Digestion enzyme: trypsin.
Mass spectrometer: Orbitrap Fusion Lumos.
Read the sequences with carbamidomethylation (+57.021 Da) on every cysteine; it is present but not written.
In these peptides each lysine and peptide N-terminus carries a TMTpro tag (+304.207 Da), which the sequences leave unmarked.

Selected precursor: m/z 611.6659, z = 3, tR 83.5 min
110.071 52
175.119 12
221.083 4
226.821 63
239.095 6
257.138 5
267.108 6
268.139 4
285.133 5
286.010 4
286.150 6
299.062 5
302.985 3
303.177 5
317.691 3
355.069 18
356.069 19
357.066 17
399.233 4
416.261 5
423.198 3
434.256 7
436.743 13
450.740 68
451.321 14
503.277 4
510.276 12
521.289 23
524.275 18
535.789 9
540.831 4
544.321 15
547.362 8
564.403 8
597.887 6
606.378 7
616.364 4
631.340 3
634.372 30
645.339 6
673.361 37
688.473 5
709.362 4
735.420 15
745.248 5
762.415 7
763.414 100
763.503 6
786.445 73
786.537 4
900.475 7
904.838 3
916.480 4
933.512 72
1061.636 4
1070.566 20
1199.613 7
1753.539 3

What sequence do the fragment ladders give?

With a charge of 3+, the precursor at m/z 611.6659 amounts to 1831.976 Da as a neutral molecule.

The y series goes from the C-terminus, and its starting value is water plus a proton (19.018):
y1 175.119: +156.101 = R
y2 303.177: +128.058 = Q
y3 416.261: +113.084 = L/I
y4 544.321: +128.060 = Q
y5 673.361: +129.040 = E
y6 786.445: +113.084 = L/I
y7 933.512: +147.067 = F
y8 1070.566: +137.054 = H
y9 1199.613: +129.047 = E
From the last y ion up to MH+: 633.37 = a gap, left open

Here is the b series, read from the N-terminus and starting from a proton (1.007):
b1 434.256: +433.249 = E with the terminal +304.21
b2 521.289: +87.033 = S
b3 634.372: +113.083 = L/I
b4 763.414: +129.042 = E
b5 900.475: +137.061 = H

Matched peptide: ESLEHFIEQLQR. Calculated mass: 1831.975 Da. The masses do not tell L from I, so that choice is not read from the ladders.

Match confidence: near certain
Annotation: 763.414: b4+; 786.445: y6+; 933.512: y7+; 450.740: b5++; 110.071: imm H; 673.361: y5+; 634.372: b3+; 521.289: b2+; 1070.566: y8+; 524.275: b6++; 735.420: a4+; 544.321: y4+; 175.119: y1+; 535.789: y8++; 434.256: b1+; 900.475: b5+; 1199.613: y9+; 606.378: a3+; 645.339: b8++; 286.150: y2-NH3+; 267.108: int(EH); 257.138: int(HF-CO); 303.177: y2+; 285.133: int(HF); 416.261: y3+; 616.364: b3-H2O+; 709.362: b9++; 503.277: b2-H2O+; 399.233: y3-NH3+; 916.480: y7-NH3+